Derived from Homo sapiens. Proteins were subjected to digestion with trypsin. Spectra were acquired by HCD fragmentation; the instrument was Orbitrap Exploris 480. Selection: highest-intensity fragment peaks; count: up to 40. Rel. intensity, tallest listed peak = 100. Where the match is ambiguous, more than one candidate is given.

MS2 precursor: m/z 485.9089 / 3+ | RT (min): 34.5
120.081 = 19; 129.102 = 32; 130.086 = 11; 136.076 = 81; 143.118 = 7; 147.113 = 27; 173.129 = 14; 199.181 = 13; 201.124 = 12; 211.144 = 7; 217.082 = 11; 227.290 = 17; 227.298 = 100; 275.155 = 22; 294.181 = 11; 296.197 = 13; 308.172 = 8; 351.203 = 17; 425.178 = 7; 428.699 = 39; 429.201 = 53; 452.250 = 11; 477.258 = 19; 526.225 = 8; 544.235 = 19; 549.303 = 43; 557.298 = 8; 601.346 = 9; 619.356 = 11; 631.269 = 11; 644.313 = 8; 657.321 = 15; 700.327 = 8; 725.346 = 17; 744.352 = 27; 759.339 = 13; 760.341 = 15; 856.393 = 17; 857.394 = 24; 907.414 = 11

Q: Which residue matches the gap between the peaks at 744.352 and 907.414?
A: Peak-to-peak difference 163.062; matches tyrosine (Y), residue mass 163.063.

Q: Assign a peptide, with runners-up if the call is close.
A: EDRETLYPTFGK (0.98)

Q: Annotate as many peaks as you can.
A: 120.081: F immonium | 129.102: y1-H2O | 130.086: y1-NH3 | 136.076: Y immonium | 147.113: y1 | 217.082: a2 | 275.155: y5 2+ | 351.203: y3 | 452.250: y4 | 549.303: y5 | 631.269: b5 | 744.352: b6 | 907.414: b7

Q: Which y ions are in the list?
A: y1, y3, y4 and y5.

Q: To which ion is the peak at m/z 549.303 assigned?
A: Assignment for m/z 549.303: y5, i.e. the last 5 residues (PTFGK), charge 1+.

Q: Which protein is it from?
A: V-type proton ATPase subunit d 2 (ATP6V0D2, Q8N8Y2), residues 235 to 246.